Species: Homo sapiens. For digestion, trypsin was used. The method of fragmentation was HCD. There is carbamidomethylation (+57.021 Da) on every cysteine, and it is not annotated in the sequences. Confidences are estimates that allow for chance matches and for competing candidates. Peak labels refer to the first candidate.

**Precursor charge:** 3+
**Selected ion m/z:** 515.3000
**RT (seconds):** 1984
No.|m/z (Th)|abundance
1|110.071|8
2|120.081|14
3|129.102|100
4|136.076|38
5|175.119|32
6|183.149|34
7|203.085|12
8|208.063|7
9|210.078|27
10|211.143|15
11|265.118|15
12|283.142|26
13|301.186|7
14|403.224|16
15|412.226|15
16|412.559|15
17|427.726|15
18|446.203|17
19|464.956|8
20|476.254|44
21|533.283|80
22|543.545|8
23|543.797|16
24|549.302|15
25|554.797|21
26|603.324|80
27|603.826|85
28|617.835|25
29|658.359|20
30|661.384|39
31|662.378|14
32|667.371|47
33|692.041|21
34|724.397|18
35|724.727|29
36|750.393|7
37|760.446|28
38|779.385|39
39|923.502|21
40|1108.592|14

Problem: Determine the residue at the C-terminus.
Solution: R (arginine).

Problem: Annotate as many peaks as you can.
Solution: y10²⁺+i = 603.826 | y4 = 533.283 | y10²⁺ = 603.324 | y11²⁺ = 667.371 | y5 = 661.384 | immonium Y = 136.076 | a2 = 183.149 | y1 = 175.119 | y6 = 760.446 | int PGQ = 283.142 | y9²⁺ = 554.797 | y7 = 923.502 | int PGQY = 446.203 | b2 = 211.143 | y9 = 1108.592 | immonium F = 120.081

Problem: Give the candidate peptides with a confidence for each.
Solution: PLKPGQYVKPNFR (confidence 0.90)

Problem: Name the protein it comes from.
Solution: Protein Daple (CCDC88C, Q9P219), residues 1744 to 1756.

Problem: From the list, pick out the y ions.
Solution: y1, y4, y5, y6, y7, y9, y10 and y11.